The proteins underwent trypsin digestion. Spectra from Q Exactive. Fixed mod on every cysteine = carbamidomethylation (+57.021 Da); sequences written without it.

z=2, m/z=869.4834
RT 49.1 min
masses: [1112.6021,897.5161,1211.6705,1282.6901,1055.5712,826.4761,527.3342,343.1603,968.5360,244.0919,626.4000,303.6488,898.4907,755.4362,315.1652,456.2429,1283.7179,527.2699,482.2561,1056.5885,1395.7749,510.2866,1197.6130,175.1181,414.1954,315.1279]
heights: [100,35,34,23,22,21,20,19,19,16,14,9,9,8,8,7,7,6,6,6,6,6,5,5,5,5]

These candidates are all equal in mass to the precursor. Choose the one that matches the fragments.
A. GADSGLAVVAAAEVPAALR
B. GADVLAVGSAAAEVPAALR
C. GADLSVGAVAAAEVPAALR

The peptide is GADVLAVGSAAAEVPAALR (B).

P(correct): 90%
Fragment matches:
175.12 y1
244.09 b3
315.17 a4
343.16 b4
456.24 b5
527.33 y5
626.40 y6
755.44 y7
826.48 y8
897.52 y9
968.54 y10
1055.57 y11
1112.60 y12
1211.67 y13
1282.69 y14
1395.77 y15